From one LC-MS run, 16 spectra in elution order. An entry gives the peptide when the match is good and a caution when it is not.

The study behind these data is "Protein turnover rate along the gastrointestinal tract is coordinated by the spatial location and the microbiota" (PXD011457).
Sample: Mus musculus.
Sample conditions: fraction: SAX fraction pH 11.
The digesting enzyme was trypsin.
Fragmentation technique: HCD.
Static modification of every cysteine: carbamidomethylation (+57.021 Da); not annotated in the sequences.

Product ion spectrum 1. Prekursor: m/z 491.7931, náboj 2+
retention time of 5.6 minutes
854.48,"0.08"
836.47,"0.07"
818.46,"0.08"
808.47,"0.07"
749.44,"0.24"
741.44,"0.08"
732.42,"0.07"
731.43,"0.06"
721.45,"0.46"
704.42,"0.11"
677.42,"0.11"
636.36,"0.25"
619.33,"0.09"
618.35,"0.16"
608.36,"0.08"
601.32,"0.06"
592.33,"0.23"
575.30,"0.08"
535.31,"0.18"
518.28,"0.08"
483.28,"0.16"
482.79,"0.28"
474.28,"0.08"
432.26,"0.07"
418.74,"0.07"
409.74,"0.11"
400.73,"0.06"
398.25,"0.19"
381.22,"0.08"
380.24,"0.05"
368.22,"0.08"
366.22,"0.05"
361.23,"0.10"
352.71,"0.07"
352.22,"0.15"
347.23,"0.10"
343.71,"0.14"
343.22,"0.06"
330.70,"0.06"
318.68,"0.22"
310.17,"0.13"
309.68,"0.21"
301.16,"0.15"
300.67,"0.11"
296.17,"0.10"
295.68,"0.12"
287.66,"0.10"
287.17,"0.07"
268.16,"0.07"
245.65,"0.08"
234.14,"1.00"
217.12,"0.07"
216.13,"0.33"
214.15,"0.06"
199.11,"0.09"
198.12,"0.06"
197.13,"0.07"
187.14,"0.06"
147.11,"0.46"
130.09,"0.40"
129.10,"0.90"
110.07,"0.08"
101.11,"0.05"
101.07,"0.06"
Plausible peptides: {"QLRHTISK": "99%"}
Intensity explained: 74%
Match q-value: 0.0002
Protein: Isovaleryl-CoA dehydrogenase, mitochondrial (Ivd, Q9JHI5)
Observed mass: 981.572 Da
Fragment annotation: 234.14: y(2), 129.10: y(1)-H2O, 721.45: a(6), 147.11: y(1), 130.09: y(1)-NH3, 216.13: y(2)-H2O, 482.79: prec-H2O 2+, 636.36: b(5), 749.44: b(6), 318.68: b(5) 2+, 309.68: b(5)-H2O 2+, 398.25: b(3), 535.31: b(4), 618.35: b(5)-H2O, 483.28: prec-NH3 2+, 310.17: b(5)-NH3 2+, 409.74: b(7)-H2O 2+, 347.23: y(3), 619.33: b(5)-NH3, 110.07: H immonium, 608.36: a(5), 381.22: b(3)-NH3, 518.28: b(4)-NH3, 818.46: b(7)-H2O, 741.44: y(6), 418.74: b(7) 2+, 268.16: b(4) 2+, 836.47: b(7), 217.12: y(2)-NH3, 808.47: a(7), 732.42: b(6)-NH3, 214.15: a(2), 731.43: b(6)-H2O, 101.07: a(1), 101.11: K immonium, 366.22: b(6)-H2O 2+, 380.24: b(3)-H2O

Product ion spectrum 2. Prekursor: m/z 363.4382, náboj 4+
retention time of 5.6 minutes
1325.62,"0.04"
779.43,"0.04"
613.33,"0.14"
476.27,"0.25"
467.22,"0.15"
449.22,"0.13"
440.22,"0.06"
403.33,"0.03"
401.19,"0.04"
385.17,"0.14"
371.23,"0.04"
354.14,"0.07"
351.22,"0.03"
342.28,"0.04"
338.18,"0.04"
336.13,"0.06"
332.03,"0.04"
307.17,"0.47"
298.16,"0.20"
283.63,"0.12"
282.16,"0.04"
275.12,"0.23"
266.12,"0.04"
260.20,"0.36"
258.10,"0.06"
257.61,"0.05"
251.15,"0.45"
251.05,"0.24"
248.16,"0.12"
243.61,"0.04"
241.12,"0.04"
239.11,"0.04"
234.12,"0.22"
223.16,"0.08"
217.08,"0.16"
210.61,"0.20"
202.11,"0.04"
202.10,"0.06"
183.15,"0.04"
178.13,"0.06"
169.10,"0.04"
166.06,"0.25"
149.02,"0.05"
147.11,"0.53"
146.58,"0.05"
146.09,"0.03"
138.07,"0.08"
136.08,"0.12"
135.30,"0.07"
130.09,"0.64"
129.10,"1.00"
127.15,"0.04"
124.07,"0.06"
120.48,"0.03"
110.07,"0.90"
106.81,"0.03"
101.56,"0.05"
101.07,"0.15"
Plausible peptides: {"HHQQPPHNNLTK": "90%"}
Intensity explained: 45%
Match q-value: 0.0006
Protein: Pleckstrin homology domain-containing family A member 6 (Plekha6, Q7TQG1)
Observed mass: 1449.724 Da
Fragment annotation: 129.10: y(1)-H2O, 110.07: H immonium, 130.09: y(1)-NH3, 147.11: y(1), 275.12: b(2), 101.07: Q immonium, 385.17: b(3)-H2O, 248.16: y(2), 138.07: b(2) 2+, 202.10: b(3) 2+, 257.61: b(4)-NH3 2+, 266.12: b(4) 2+

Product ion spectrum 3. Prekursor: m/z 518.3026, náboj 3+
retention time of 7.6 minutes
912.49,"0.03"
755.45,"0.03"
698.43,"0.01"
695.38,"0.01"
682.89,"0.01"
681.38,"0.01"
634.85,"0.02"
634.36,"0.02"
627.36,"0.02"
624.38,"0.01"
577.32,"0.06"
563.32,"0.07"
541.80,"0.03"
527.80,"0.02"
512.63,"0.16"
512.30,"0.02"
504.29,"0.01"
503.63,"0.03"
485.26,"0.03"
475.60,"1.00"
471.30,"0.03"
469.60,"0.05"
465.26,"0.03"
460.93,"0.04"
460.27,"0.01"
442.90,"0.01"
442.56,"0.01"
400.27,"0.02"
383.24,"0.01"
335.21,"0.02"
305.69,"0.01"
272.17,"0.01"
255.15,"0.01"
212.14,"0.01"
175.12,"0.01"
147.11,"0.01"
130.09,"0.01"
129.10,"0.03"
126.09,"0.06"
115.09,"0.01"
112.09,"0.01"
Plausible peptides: {"TGQLLKGGEGARIPR": "80%", "anything else": "20%"}
Observed mass: 1551.886 Da
Fragment annotation: 512.63: prec-NH3 3+, 912.49: y(9), 755.45: b(8), 512.30: prec-H2O 3+, 335.21: y(6) 2+, 255.15: y(2)-NH3, 624.38: b(6)-NH3, 112.09: R-NH3 immonium, 698.43: b(7), 175.12: y(1), 681.38: b(7)-NH3, 272.17: y(2)

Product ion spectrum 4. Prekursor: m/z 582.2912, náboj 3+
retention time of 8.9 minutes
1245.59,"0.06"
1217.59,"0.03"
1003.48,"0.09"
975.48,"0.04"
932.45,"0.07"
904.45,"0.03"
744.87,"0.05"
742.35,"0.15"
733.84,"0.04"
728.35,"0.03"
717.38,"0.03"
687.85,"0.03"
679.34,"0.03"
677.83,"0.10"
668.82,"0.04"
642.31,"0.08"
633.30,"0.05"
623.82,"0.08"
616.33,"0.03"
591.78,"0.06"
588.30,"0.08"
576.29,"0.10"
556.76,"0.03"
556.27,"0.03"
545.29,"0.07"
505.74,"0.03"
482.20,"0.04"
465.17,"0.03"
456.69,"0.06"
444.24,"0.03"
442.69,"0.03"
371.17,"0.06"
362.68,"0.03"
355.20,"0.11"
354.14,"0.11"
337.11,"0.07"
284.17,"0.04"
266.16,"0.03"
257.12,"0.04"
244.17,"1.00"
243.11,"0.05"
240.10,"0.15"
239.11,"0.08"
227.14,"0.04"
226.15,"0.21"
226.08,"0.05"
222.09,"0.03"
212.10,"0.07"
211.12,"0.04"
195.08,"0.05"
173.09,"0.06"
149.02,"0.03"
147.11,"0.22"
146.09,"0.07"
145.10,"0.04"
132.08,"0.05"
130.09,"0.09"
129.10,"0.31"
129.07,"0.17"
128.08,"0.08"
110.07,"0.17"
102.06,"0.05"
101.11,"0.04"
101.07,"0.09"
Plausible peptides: {"QQNQASRSQTATAEPK": "99%"}
Intensity explained: 70%
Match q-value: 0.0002
Protein: ATP-binding cassette sub-family C member 3 (Abcc3, B2RX12)
Observed mass: 1743.852 Da
Fragment annotation: 244.17: y(2), 129.10: y(1)-H2O, 147.11: y(1), 226.15: y(2)-H2O, 240.10: b(2)-NH3, 742.35: b(14)-H2O 2+, 354.14: b(3)-NH3, 355.20: y(3)-H2O, 677.83: b(13)-H2O 2+, 576.29: prec-H2O 3+, 130.09: y(1)-NH3, 101.07: a(1), 239.11: b(2)-H2O, 588.30: y(11) 2+, 642.31: b(12)-H2O 2+, 623.82: y(12) 2+, 545.29: y(5), 173.09: int TA, 591.78: b(11)-H2O 2+, 371.17: b(3), 243.11: int QN, 744.87: y(14) 2+, 102.06: E immonium, 145.10: int TA-CO, 101.11: K immonium, 227.14: y(2)-NH3, 257.12: b(2), 482.20: b(4)-NH3, 616.33: y(6), 556.76: b(10)-NH3 2+, 505.74: b(9)-H2O 2+, 679.34: y(13)-NH3 2+, 444.24: y(4), 687.85: y(13) 2+, 717.38: y(7), 556.27: b(10)-H2O 2+

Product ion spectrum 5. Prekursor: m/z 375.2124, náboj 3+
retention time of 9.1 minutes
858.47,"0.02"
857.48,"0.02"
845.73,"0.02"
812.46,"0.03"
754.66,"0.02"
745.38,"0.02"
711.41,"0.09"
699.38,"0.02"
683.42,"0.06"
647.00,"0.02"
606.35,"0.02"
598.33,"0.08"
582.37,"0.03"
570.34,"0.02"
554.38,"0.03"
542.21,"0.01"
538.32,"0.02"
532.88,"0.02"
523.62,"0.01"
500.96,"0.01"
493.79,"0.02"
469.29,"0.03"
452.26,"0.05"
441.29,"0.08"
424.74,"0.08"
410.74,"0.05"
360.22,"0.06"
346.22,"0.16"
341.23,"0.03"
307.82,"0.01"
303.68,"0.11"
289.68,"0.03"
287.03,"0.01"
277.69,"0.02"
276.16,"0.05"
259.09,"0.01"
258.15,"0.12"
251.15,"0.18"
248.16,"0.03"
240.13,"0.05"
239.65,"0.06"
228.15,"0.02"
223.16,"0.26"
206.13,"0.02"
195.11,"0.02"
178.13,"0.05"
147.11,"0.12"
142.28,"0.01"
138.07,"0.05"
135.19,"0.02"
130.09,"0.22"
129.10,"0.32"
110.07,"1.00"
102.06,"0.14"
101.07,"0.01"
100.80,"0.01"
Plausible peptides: {"HLARQLEEK": "99%"}
Intensity explained: 70%
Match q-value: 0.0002
Protein: MICOS complex subunit Mic19 (Chchd3, Q9CRB9)
Observed mass: 1122.615 Da
Fragment annotation: 110.07: H immonium, 129.10: y(1)-H2O, 223.16: a(2), 130.09: y(1)-NH3, 251.15: b(2), 102.06: E immonium, 147.11: y(1), 258.15: y(2)-H2O, 303.68: b(5) 2+, 424.74: b(7) 2+, 239.65: b(4) 2+, 360.22: b(6) 2+, 276.16: y(2), 341.23: int LAR, 469.29: int LARQ, 606.35: b(5), 493.79: y(8) 2+, 228.15: int AR, 101.07: Q immonium, 259.09: int EE

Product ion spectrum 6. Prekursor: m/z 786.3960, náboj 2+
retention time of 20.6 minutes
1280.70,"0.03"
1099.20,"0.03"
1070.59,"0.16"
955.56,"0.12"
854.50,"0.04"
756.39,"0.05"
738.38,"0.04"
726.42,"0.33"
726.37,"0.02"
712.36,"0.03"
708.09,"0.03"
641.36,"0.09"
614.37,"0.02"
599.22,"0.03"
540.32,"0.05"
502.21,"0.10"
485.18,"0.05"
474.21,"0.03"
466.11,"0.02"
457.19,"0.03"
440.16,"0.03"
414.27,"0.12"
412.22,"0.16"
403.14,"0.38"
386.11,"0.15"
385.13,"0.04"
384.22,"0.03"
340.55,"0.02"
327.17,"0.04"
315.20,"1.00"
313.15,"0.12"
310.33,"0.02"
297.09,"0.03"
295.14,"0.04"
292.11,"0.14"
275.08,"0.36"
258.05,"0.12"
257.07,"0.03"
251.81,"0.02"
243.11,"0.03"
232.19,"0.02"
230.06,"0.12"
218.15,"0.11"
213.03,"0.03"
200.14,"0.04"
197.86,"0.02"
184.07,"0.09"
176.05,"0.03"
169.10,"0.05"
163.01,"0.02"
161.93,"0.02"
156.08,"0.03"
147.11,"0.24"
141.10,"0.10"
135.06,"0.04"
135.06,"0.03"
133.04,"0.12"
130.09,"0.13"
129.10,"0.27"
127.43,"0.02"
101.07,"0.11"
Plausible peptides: {"CNQVDTKPSQVPAK": "99%"}
Intensity explained: 78%
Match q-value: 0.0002
Protein: UPAR/Ly6 domain-containing protein (1810065E05Rik, Q9D8K1)
Observed mass: 1570.777 Da
Fragment annotation: 315.20: y(3), 403.14: b(3), 275.08: b(2), 726.42: y(7), 129.10: y(1)-H2O, 147.11: y(1), 1070.59: y(10), 412.22: int PSQV, 386.11: b(3)-NH3, 130.09: y(1)-NH3, 258.05: b(2)-NH3, 313.15: int PSQ, 133.04: a(1), 955.56: y(9), 414.27: y(4), 101.07: Q immonium, 218.15: y(2), 502.21: b(4), 141.10: int PA-CO, 169.10: int PA, 485.18: b(4)-NH3, 295.14: int PSQ-H2O, 200.14: y(2)-H2O, 385.13: b(3)-H2O, 474.21: a(4), 599.22: b(5)-H2O, 257.07: b(2)-H2O, 243.11: int NQ

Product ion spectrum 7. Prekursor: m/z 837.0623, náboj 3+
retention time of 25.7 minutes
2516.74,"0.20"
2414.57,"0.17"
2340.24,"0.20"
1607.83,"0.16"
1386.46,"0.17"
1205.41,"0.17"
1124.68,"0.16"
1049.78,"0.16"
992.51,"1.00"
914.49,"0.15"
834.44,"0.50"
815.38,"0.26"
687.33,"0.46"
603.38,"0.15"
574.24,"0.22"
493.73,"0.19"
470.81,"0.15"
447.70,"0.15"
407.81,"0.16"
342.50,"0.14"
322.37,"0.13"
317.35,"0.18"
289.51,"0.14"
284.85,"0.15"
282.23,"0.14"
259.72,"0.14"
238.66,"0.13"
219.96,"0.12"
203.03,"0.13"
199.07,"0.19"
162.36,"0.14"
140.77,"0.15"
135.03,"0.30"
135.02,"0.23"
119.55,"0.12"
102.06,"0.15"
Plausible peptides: {"RCQEIQNGSESEVSASQRTQSK": "90%"}
Intensity explained: 37%
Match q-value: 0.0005
Protein: Protein SGT1 homolog (Sugt1, Q9CX34)
Observed mass: 2508.165 Da
Fragment annotation: 992.51: y(9), 834.44: y(7), 687.33: b(5), 815.38: b(6), 574.24: b(4), 493.73: b(8) 2+, 102.06: E immonium

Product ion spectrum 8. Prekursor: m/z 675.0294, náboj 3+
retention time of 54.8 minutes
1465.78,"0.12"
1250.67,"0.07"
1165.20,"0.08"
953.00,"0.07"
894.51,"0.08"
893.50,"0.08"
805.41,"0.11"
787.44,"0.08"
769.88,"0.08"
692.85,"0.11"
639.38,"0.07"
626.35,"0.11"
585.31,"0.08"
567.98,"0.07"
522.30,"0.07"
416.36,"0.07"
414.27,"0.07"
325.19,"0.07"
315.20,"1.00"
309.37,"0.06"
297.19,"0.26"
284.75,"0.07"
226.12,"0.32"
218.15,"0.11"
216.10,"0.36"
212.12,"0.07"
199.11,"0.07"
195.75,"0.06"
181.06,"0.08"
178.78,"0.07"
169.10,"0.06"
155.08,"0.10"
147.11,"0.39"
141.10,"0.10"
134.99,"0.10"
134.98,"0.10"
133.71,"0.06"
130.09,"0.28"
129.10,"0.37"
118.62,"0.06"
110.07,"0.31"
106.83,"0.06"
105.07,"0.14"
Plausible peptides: {"SQATAHELRYQVPGAVPAK": "90%"}
Intensity explained: 68%
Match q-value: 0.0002
Protein: Phospholipase D1 (Pld1, Q9Z280)
Observed mass: 2022.066 Da
Fragment annotation: 315.20: y(3), 147.11: y(1), 129.10: y(1)-H2O, 216.10: b(2), 226.12: int PGA, 110.07: H immonium, 130.09: y(1)-NH3, 297.19: y(3)-H2O, 692.85: b(12) 2+, 218.15: y(2), 805.41: b(15) 2+, 141.10: int PA-CO, 155.08: int PG, 769.88: b(14) 2+, 325.19: int QVP, 639.38: y(7), 414.27: y(4), 169.10: int PA

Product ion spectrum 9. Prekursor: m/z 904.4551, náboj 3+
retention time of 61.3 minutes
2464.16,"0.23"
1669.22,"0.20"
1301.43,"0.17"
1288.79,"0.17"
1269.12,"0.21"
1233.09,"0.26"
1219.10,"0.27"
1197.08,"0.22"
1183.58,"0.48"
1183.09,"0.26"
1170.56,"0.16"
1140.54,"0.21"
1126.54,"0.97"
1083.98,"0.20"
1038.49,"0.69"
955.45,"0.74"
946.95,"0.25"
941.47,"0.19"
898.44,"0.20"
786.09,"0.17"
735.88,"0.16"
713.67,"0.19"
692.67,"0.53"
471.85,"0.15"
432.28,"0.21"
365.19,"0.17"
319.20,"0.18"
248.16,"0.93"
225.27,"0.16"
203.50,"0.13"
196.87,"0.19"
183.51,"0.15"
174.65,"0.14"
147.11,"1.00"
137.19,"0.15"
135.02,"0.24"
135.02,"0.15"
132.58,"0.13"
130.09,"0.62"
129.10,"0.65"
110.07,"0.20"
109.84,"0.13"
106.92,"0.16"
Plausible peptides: {"INHEGEVNRARYMPQNPCIIATK": "90%"}
Intensity explained: 46%
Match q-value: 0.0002
Protein: Histone-binding protein RBBP4 (Rbbp4, Q60972)
Observed mass: 2710.343 Da
Fragment annotation: 147.11: y(1), 248.16: y(2), 955.45: b(16) 2+, 129.10: y(1)-H2O, 130.09: y(1)-NH3, 946.95: b(16)-NH3 2+, 2464.16: b(21), 1197.08: b(20) 2+, 432.28: y(4), 1140.54: b(19) 2+, 898.44: b(15) 2+, 110.07: H immonium, 1083.98: b(18) 2+, 319.20: y(3), 365.19: b(3)

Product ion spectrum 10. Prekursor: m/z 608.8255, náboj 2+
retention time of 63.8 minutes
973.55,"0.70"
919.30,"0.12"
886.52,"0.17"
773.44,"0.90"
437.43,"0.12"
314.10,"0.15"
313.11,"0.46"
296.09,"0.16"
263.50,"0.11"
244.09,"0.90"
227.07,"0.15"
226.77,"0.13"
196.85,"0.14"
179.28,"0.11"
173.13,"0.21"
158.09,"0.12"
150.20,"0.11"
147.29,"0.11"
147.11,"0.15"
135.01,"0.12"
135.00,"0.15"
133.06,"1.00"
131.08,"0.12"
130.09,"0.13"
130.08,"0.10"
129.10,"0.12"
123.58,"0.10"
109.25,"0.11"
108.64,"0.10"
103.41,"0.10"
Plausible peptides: {"DQSLGNWRIK": "90%"}
Intensity explained: 53%
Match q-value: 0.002
Protein: Lamin-B2 (Lmnb2, P21619)
Observed mass: 1215.636 Da
Fragment annotation: 773.44: y(6), 244.09: b(2), 973.55: y(8), 313.11: b(3)-H2O, 886.52: y(7), 227.07: b(2)-NH3, 314.10: b(3)-NH3, 147.11: y(1), 130.09: y(1)-NH3, 129.10: y(1)-H2O

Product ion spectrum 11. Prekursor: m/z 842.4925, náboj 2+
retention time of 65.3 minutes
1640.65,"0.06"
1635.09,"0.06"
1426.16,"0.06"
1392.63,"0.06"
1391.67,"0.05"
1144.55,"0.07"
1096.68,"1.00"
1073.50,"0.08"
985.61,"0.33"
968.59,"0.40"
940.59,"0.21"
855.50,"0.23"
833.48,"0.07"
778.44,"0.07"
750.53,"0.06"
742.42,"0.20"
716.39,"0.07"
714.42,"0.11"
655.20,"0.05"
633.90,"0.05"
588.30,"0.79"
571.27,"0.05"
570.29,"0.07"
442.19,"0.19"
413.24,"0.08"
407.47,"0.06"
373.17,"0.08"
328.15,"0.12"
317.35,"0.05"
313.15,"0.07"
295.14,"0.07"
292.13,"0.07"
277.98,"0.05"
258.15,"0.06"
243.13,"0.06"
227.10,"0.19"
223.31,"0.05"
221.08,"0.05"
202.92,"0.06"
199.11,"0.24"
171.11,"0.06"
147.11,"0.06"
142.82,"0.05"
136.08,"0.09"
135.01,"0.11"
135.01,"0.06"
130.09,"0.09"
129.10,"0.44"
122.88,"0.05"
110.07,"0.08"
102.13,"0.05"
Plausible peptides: {"GRSSIAGLLLKPTNEK": "90%"}
Intensity explained: 67%
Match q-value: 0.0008
Protein: Plectin (Plec, Q9QXS1)
Observed mass: 1682.970 Da
Fragment annotation: 1096.68: b(11), 588.30: y(5), 129.10: y(1)-H2O, 968.59: b(10), 199.11: int PT, 855.50: b(9), 940.59: a(10), 742.42: b(8), 442.19: int PTNE, 714.42: a(8), 130.09: y(1)-NH3, 373.17: y(3)-NH3, 295.14: int PTN-H2O, 313.15: int PTN, 570.29: y(5)-H2O, 716.39: y(6), 833.48: prec-H2O 2+, 171.11: int GL, 147.11: y(1), 258.15: y(2)-H2O, 571.27: y(5)-NH3

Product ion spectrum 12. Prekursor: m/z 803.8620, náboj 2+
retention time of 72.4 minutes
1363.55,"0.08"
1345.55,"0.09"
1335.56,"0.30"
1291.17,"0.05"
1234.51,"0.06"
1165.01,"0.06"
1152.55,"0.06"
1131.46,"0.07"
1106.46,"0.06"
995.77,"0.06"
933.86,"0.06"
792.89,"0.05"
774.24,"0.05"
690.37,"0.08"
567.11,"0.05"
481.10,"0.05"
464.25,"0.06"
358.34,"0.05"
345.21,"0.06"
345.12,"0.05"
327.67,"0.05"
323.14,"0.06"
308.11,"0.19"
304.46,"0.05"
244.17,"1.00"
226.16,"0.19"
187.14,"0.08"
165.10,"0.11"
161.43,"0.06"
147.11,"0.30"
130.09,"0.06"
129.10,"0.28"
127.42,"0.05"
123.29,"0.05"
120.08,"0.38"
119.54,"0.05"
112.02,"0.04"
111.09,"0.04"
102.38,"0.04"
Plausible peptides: {"FCFSNRMSTMTPK": "99%"}
Intensity explained: 67%
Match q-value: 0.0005
Protein: Transmembrane emp24 domain-containing protein 2 (Tmed2, Q9R0Q3)
Observed mass: 1605.709 Da
Fragment annotation: 244.17: y(2), 120.08: F immonium, 147.11: y(1), 1335.56: a(11), 129.10: y(1)-H2O, 226.16: y(2)-H2O, 308.11: b(2), 1345.55: b(11)-H2O, 1363.55: b(11), 1131.46: b(9), 345.21: y(3), 130.09: y(1)-NH3, 1152.55: y(10)

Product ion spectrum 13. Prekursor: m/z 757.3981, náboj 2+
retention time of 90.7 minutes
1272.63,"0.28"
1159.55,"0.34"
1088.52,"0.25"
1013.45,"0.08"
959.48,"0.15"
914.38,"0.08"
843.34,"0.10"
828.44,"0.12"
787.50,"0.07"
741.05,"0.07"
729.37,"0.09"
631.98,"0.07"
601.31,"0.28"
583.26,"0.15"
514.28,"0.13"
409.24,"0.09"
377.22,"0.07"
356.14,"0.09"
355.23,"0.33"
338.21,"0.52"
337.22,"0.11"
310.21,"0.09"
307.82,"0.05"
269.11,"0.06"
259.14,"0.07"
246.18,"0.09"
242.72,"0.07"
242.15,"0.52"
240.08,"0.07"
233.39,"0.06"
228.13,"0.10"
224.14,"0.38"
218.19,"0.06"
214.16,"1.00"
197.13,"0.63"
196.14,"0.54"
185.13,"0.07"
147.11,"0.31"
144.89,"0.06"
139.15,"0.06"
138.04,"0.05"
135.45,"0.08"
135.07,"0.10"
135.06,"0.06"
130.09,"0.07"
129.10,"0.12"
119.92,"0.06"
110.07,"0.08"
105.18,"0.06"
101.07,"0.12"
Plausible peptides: {"QLLAEMVQSHMVK": "99%"}
Intensity explained: 67%
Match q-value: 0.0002
Protein: von Willebrand factor A domain-containing protein 8 (Vwa8, Q8CC88)
Observed mass: 1512.782 Da
Fragment annotation: 214.16: a(2), 338.21: b(3)-NH3, 242.15: b(2), 224.14: b(2)-H2O, 1159.55: y(10), 355.23: b(3), 147.11: y(1), 1272.63: y(11), 601.31: y(5), 1088.52: y(9), 959.48: y(8), 514.28: y(4), 828.44: y(7), 101.07: a(1), 129.10: y(1)-H2O, 337.22: b(3)-H2O, 228.13: int VQ, 356.14: int SHM, 409.24: b(4)-NH3, 729.37: y(6), 246.18: y(2), 110.07: H immonium, 377.22: y(3), 130.09: y(1)-NH3, 185.13: int LA, 269.11: int HM

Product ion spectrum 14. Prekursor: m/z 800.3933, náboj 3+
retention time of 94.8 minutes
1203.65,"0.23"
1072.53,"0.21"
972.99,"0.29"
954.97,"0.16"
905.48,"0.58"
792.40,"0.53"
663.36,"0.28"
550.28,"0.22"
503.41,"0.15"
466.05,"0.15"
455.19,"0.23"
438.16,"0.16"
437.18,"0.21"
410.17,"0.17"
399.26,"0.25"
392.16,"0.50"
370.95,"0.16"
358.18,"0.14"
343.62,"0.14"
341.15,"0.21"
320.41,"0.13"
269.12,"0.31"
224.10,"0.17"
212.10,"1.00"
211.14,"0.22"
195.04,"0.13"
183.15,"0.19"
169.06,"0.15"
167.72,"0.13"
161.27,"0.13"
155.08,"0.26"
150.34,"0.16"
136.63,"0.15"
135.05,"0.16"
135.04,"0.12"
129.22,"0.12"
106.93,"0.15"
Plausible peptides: {"EGGPNPENNSSLANILELCRSK": "90%"}
Intensity explained: 51%
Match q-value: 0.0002
Protein: Translational activator of cytochrome c oxidase 1 (Taco1, Q8K0Z7)
Observed mass: 2398.158 Da
Fragment annotation: 212.10: int GGP, 905.48: y(7), 792.40: y(6), 269.12: int GPN, 972.99: y(17) 2+, 663.36: y(5), 455.19: b(5), 1203.65: y(10), 550.28: y(4), 437.18: b(5)-H2O, 341.15: b(4), 438.16: b(5)-NH3, 169.06: b(2)-H2O

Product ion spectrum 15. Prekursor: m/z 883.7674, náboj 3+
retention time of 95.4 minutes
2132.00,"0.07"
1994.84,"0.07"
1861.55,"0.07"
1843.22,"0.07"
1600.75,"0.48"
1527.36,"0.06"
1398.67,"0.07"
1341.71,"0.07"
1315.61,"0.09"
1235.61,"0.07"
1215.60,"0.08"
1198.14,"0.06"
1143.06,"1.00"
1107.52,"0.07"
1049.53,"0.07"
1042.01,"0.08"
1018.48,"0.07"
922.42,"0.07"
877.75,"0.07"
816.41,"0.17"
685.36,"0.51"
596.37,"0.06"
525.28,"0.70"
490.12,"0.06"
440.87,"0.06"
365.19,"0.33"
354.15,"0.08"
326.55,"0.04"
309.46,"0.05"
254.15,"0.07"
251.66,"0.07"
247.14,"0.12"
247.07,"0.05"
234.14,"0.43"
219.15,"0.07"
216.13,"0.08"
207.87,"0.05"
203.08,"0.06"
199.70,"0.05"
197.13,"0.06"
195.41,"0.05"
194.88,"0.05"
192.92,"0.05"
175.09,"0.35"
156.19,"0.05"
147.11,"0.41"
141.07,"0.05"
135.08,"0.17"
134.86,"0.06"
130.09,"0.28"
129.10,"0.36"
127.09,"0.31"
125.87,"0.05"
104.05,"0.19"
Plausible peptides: {"AMDNMTVRVPEAVADVRQSVDMSK": "90%"}
Intensity explained: 65%
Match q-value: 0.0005
Protein: Adrenodoxin, mitochondrial (Fdx1, P46656)
Observed mass: 2648.280 Da
Fragment annotation: 1143.06: b(21) 2+, 525.28: y(9) 2+, 1600.75: b(15), 234.14: y(2), 147.11: y(1), 129.10: y(1)-H2O, 175.09: a(2), 365.19: y(3), 130.09: y(1)-NH3, 104.05: M immonium, 816.41: y(15) 2+, 1315.61: b(12), 1215.60: y(22)-NH3 2+, 216.13: y(2)-H2O, 1235.61: y(11), 1018.48: b(9), 877.75: prec-H2O 3+, 1049.53: y(9), 203.08: b(2), 197.13: int VP, 247.07: int MD

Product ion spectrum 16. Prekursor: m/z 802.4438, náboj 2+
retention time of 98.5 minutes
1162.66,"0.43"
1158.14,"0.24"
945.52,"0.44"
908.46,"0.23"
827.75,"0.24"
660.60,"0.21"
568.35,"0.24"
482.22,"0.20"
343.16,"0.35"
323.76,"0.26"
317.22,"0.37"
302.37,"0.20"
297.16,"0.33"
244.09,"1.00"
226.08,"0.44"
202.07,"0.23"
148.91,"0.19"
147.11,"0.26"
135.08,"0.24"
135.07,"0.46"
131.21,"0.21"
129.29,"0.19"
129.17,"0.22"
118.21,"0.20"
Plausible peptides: {"ENVVSLFRQVDGLK": "90%"}
Intensity explained: 45%
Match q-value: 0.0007
Protein: Tetratricopeptide repeat protein 39B (Ttc39b, Q8BYY4)
Observed mass: 1602.873 Da
Fragment annotation: 244.09: b(2), 226.08: b(2)-H2O, 945.52: b(8), 1162.66: y(10), 317.22: y(3), 343.16: b(3), 147.11: y(1)